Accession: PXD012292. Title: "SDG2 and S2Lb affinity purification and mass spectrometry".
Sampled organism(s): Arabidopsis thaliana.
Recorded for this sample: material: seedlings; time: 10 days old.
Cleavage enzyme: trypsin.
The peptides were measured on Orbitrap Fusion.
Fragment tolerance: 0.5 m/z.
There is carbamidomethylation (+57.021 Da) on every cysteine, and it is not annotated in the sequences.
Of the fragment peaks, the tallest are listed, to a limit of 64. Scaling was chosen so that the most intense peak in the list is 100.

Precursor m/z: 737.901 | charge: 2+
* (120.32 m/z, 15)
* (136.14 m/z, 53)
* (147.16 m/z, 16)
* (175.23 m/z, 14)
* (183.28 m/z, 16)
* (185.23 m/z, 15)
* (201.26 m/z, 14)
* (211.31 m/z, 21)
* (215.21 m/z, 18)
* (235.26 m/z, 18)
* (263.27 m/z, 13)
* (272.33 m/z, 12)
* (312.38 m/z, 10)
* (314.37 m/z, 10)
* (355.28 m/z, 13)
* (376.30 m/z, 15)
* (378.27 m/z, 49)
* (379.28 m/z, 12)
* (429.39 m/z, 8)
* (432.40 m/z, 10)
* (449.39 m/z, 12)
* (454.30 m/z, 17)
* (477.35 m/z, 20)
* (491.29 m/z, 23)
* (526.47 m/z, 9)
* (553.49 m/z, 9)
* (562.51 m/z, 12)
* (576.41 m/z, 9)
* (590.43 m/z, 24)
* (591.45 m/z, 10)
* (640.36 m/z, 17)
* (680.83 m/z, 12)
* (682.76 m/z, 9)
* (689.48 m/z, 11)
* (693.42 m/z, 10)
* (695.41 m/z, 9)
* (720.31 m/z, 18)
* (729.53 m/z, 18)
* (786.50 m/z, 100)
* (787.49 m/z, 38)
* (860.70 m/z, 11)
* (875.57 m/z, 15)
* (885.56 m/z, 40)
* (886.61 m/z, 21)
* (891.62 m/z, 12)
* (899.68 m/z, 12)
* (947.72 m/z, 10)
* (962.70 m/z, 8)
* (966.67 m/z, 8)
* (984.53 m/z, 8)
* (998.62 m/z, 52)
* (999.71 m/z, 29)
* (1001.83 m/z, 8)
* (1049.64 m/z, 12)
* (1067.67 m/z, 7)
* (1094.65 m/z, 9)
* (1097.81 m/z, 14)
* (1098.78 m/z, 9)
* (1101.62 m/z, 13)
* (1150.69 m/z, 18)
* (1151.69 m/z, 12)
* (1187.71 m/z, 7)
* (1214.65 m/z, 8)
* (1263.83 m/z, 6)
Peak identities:
147.16,y1
432.40,y3
786.50,y6
885.56,y7
998.62,y8
1097.81,y9
215.21,b2
378.27,b3
477.35,b4
590.43,b5
449.39,a4
689.48,y5 or b6
136.14,Y immonium
379.28,b3 iso1
591.45,b5 iso1
787.49,y6 iso1
886.61,y7 iso1
999.71,y8 iso1
1098.78,y9 iso1
Possible peptides:
  VDYVLVPQEVWK (secure, 99%)
Mods: none
Elemental formula: C71H107N15O19
Theoretical neutral mass: 1473.7868 Da
Bond coverage: 7 of 11
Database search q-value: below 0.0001